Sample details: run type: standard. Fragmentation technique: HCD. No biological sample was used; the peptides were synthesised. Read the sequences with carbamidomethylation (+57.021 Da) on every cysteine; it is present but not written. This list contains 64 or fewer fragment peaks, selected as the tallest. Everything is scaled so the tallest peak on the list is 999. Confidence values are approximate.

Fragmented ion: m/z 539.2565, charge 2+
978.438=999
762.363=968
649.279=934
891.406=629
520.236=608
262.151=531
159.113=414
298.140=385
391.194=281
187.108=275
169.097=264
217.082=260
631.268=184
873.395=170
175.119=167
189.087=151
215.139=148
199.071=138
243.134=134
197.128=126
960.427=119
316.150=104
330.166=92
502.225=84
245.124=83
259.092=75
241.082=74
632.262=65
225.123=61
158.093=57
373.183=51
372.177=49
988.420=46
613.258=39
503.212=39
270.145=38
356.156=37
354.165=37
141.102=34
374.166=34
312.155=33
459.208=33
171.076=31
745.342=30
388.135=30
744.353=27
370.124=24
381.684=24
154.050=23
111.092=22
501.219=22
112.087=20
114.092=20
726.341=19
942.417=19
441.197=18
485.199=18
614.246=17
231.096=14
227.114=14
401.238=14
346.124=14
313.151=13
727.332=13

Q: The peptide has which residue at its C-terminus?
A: Arginine [R].

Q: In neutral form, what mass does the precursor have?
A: It comes to 1076.498 Da, via (m/z − 1.00728) × 2.

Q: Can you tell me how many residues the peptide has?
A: 9 residues in total.

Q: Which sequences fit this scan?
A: VSELEEESR
Confidence: 0.99
Alternative assignments: none

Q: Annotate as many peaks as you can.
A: [(978.438, "y8"), (762.363, "y6"), (649.279, "y5"), (891.406, "y7"), (520.236, "y4"), (262.151, "y2"), (159.113, "a2"), (298.140, "b3-H2O"), (391.194, "y3"), (187.108, "b2"), (169.097, "b2-H2O"), (217.082, "internal SE"), (631.268, "y5-H2O"), (873.395, "y7-H2O"), (175.119, "y1"), (189.087, "internal SE-CO"), (215.139, "internal EL-CO"), (199.071, "internal SE-H2O"), (243.134, "internal EL"), (960.427, "y8-H2O"), (316.150, "b3"), (330.166, "internal SEL"), (502.225, "y4-H2O"), (245.124, "y2-NH3"), (259.092, "internal EE"), (241.082, "internal EE-H2O"), (225.123, "internal EL-H2O"), (158.093, "y1-NH3"), (373.183, "y3-H2O"), (372.177, "internal ELE"), (503.212, "y4-NH3"), (354.165, "internal ELE-H2O"), (374.166, "y3-NH3"), (312.155, "internal SEL-H2O"), (459.208, "internal SELE"), (745.342, "y6-NH3"), (388.135, "internal EEE"), (744.353, "y6-H2O"), (370.124, "internal EEE-H2O"), (381.684, "y6++"), (501.219, "internal ELEE"), (112.087, "imm R-NH3"), (231.096, "internal EE-CO"), (346.124, "internal EES")]

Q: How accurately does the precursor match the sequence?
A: Using the theoretical m/z of 539.2566, one obtains an error of -0.1 ppm.

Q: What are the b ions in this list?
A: b2 and b3.

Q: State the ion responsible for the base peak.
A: That's y8 at m/z 978.438, in other words the last 8 residues (SELEEESR), charge 1+.

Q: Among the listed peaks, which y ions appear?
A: y1, y2, y3, y4, y5, y6, y7 and y8.